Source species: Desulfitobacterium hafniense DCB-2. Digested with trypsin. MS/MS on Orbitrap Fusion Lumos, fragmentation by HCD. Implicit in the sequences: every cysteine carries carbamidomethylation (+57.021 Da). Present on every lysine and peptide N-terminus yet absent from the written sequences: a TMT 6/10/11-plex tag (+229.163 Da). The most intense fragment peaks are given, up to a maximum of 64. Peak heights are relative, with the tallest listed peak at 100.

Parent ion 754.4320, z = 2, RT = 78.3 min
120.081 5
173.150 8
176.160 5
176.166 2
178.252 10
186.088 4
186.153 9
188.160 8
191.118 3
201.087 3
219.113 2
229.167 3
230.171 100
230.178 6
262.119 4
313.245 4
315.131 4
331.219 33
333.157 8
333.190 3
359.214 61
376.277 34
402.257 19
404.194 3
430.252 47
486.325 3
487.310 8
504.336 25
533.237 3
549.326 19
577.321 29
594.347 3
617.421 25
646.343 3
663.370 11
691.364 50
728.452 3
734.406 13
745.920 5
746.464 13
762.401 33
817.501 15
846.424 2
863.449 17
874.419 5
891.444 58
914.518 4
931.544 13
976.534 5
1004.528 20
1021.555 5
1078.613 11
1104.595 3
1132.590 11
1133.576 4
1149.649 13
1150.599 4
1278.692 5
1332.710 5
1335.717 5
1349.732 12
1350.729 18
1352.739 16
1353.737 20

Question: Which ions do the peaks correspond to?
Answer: {"376.277": "y1 +K", "504.336": "y2 +Q", "617.421": "y3 +L", "746.464": "y4 +E", "817.501": "y5 +A", "931.544": "y6 +N", "1078.613": "y7 +F", "1149.649": "y8 +A", "359.214": "b1 +E", "430.252": "b2 +A", "577.321": "b3 +F", "691.364": "b4 +N", "762.401": "b5 +A", "891.444": "b6 +E", "1004.528": "b7 +L", "1132.590": "b8 +Q", "486.325": "y2-H2O", "487.310": "y2-NH3", "728.452": "y4-H2O", "914.518": "y6-NH3", "874.419": "b6-NH3", "331.219": "a1", "402.257": "a2", "549.326": "a3", "663.370": "a4", "734.406": "a5", "863.449": "a6", "976.534": "a7", "1104.595": "a8", "745.920": "parent-NH3 2+", "186.088": "internal-NA", "191.118": "internal-AF-CO", "201.087": "internal-AE", "219.113": "internal-AF", "262.119": "internal-FN", "315.131": "internal-NAE", "333.157": "internal-AFN", "404.194": "internal-AFNA", "120.081": "imm(F)", "230.171": "tag ion"}

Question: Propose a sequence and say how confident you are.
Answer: EAFNAELQK
Match confidence: 99%
Runners-up: none

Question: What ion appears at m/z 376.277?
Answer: At m/z 376.277: y1, corresponding to the last residue (K), charge 1+.

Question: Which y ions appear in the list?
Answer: y1, y2, y3, y4, y5, y6, y7 and y8.

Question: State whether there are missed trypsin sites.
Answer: No.

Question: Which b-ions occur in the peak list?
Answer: b1, b2, b3, b4, b5, b6, b7 and b8.